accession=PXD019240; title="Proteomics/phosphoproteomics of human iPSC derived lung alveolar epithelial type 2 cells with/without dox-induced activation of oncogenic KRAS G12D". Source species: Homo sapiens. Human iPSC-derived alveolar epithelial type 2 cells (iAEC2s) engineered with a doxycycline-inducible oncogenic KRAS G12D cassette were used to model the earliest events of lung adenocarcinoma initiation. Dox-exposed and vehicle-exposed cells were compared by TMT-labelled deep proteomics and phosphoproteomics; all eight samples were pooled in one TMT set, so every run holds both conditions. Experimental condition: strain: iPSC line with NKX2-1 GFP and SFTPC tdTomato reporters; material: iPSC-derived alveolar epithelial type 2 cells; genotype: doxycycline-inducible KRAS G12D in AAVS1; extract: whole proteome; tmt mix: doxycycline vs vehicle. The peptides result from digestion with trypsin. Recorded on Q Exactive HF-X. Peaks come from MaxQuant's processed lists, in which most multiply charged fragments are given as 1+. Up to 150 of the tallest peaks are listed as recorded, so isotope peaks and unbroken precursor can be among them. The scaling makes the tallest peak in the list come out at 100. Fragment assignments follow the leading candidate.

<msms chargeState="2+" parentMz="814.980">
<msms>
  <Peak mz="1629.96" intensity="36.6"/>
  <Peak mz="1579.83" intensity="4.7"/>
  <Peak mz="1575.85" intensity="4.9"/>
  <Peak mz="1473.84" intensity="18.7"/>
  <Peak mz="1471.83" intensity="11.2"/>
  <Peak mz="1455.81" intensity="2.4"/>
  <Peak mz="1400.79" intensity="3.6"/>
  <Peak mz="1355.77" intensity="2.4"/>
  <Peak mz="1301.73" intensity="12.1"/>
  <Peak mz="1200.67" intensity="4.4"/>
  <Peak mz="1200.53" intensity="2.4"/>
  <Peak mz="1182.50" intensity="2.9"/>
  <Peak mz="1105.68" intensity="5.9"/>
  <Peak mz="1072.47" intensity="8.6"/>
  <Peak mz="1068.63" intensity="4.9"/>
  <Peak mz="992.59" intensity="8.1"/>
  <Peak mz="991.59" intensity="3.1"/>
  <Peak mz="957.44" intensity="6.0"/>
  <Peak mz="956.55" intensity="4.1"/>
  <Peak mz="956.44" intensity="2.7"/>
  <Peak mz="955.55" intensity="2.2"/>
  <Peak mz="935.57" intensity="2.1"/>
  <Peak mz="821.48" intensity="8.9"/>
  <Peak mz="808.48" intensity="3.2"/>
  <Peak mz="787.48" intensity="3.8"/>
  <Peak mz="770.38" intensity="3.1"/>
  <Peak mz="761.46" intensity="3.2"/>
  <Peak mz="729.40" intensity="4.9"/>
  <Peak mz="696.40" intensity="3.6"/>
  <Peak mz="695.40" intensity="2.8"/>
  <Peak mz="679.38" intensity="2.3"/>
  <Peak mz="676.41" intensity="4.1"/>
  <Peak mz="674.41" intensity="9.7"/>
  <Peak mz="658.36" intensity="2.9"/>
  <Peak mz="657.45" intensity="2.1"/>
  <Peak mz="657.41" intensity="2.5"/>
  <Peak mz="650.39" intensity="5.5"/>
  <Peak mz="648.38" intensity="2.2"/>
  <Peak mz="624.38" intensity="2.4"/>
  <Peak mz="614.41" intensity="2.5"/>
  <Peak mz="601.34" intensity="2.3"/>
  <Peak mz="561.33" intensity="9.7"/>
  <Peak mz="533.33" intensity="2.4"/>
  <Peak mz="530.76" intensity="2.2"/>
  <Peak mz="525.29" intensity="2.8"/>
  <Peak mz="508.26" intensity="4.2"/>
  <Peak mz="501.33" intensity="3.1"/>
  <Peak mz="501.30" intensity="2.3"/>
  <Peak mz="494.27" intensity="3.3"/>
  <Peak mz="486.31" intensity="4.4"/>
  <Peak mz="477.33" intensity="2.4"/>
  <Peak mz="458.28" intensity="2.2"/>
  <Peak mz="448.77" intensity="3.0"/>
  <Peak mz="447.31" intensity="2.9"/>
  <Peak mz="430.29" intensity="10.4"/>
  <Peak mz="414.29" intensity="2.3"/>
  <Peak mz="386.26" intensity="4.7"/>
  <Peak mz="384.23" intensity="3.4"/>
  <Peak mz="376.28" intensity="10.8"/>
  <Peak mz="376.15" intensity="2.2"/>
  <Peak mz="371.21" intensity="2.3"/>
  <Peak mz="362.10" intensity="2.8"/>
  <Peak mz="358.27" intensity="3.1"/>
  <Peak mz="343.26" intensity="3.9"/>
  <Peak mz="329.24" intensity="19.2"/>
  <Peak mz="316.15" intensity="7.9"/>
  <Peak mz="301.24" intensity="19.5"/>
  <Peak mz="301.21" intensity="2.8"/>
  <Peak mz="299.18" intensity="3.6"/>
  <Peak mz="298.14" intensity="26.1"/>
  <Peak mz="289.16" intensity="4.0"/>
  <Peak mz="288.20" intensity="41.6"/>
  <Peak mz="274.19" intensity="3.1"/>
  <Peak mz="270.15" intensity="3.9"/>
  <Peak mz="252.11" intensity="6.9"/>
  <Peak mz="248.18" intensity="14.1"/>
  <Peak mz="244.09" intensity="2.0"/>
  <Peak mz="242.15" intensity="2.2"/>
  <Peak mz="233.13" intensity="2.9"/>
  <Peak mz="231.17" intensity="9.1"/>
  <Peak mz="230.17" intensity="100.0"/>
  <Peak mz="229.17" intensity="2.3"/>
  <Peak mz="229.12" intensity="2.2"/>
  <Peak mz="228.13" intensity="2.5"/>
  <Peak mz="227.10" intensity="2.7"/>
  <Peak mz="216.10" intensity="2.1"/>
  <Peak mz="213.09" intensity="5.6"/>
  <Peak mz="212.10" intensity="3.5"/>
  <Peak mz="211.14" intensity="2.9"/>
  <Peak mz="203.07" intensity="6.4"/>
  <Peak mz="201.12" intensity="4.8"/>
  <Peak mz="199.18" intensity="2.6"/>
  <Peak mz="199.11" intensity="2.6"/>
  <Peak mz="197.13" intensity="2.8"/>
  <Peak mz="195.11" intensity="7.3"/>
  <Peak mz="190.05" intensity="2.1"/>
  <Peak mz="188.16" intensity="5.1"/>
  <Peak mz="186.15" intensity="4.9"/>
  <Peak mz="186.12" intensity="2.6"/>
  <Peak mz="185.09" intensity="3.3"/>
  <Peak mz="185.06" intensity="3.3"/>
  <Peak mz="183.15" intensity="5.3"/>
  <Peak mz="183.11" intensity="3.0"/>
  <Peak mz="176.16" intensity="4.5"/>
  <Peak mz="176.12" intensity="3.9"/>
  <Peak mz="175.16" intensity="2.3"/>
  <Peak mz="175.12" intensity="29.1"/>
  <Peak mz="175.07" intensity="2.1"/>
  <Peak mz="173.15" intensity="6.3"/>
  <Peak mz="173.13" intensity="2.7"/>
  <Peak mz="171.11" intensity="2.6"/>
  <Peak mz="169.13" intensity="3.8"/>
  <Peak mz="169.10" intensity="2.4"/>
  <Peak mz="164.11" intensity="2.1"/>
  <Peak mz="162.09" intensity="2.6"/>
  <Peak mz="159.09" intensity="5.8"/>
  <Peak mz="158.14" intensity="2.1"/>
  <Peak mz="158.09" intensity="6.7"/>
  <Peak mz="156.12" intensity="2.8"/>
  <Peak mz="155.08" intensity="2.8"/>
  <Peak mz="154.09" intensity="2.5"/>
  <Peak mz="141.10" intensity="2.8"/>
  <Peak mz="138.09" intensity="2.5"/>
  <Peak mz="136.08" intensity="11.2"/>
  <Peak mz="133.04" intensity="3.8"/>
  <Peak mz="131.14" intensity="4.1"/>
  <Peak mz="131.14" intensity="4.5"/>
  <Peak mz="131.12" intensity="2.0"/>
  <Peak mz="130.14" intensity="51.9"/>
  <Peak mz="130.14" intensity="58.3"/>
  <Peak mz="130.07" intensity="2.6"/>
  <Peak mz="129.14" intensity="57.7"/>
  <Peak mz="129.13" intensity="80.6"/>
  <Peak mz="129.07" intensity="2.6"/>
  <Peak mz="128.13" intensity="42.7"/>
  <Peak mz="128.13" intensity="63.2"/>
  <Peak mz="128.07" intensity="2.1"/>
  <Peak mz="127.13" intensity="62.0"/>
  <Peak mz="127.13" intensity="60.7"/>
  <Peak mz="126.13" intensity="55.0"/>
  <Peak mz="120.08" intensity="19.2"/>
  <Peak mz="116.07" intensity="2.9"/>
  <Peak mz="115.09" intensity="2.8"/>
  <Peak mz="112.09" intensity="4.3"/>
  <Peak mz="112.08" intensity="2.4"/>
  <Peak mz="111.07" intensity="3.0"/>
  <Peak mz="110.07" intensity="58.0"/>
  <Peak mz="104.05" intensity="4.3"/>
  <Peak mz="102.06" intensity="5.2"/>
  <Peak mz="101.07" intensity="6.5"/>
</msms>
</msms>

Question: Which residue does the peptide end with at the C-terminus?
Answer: R, that is, arginine.

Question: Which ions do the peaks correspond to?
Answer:
m/z 175.12: y1
m/z 274.19: y2
m/z 525.29: y4
m/z 695.40: y6
m/z 808.48: y7
m/z 955.55: y8
m/z 1068.63: y9
m/z 329.24: b1
m/z 430.29: b2
m/z 561.33: b3
m/z 674.41: b4
m/z 821.48: b5
m/z 991.59: b7
m/z 1355.77: b10
m/z 158.09: y1-NH3
m/z 371.21: y3-NH3
m/z 508.26: y4-NH3
m/z 301.24: a1
m/z 533.33: a3
m/z 104.05: M immonium
m/z 110.07: H immonium
m/z 112.09: R-NH3 immonium
m/z 120.08: F immonium
m/z 230.17: tag ion
m/z 126.13: tag reporter
m/z 127.13: tag reporter
m/z 127.13: tag reporter
m/z 128.13: tag reporter
m/z 128.13: tag reporter
m/z 129.13: tag reporter
m/z 129.14: tag reporter
m/z 130.14: tag reporter
m/z 130.14: tag reporter
m/z 131.14: tag reporter
m/z 131.14: tag reporter
m/z 111.07: H immonium isotope
m/z 176.12: y1 isotope
m/z 231.17: tag ion isotope

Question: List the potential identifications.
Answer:
1) (tmt)-VTMLFLGLHNVR, 99%

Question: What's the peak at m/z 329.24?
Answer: The signal at m/z 329.24 is annotated b1: the first residue (V), charge 1+.

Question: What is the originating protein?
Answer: Aspartate--tRNA ligase, cytoplasmic (DARS1, P14868), residues 476 to 487.